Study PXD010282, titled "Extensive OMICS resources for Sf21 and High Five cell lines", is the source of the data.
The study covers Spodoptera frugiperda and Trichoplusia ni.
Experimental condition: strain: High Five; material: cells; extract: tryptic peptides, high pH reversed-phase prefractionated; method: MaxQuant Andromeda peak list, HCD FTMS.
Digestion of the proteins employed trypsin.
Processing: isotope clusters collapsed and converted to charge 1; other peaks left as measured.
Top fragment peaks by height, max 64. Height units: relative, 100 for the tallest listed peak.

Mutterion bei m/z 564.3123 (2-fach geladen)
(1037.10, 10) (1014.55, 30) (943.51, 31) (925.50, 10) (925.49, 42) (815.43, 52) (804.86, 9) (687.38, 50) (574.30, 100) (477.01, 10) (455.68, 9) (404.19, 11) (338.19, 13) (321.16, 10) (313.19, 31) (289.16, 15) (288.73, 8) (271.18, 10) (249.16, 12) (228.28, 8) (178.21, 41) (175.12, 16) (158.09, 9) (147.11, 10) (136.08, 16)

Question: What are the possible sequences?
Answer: IAQQIGLDNR
Match confidence: 99%

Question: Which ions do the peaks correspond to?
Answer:
  158.09 y1-NH3
  175.12 y1
  289.16 y2
  313.19 b3
  404.19 y3
  574.30 y5
  687.38 y6
  815.43 y7
  925.49 y8-H2O
  943.51 y8

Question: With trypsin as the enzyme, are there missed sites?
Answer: None were missed.